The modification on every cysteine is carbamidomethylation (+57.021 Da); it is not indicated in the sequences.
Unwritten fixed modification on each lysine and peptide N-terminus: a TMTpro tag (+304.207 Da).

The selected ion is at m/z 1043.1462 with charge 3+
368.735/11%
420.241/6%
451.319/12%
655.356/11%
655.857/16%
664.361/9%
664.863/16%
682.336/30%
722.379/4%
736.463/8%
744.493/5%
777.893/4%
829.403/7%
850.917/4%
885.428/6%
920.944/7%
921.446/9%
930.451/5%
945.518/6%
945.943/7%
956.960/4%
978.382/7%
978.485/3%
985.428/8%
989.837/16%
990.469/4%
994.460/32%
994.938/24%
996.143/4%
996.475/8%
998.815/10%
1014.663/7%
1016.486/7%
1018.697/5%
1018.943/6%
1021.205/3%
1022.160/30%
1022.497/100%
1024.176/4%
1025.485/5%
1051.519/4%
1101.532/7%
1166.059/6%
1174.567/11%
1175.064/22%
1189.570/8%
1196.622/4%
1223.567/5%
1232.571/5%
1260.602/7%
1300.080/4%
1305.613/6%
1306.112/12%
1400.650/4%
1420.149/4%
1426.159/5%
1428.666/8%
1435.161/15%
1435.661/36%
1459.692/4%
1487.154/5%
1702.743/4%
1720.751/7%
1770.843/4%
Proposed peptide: DFDFTSTAASEEDLFS[Phospho]EDERK
ID confidence: medium
Also possible: DFDFTSTAAS[Phospho]EEDLFSEDERK (very low)
These differ only in where the modification sits.
From protein: Cysteine protease ATG4C (Atg4c, Q811C2); Residues: 425-445; Taxon: Mus musculus; Neutral mass: 3126.417 Da
Ions assigned for the first candidate: 368.735 y3²⁺, 420.241 b1, 451.319 y1, 655.356 y8-H3PO4²⁺, 655.857 y8-H3PO4²⁺ iso1, 682.336 b3, 736.463 y3, 829.403 b4, 885.428 y12-H3PO4²⁺, 920.944 y13-H3PO4²⁺, 921.446 y13-H3PO4²⁺ iso1, 930.451 b5, 1174.567 y18-H3PO4²⁺, 1175.064 y18-H3PO4²⁺ iso1, 1189.570 b8, 1196.622 y7-H3PO4, 1260.602 b9, 1305.613 y20-H3PO4²⁺, 1306.112 y20-H3PO4²⁺ iso1, 1702.743 b13-H2O, 1720.751 b13

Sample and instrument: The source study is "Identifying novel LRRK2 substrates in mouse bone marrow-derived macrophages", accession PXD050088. The sample originates from Mus musculus. Conditions of this sample: material: bone marrow-derived macrophages. The proteins underwent trypsin digestion. Note that the data were acquired on Orbitrap Eclipse with CID fragmentation.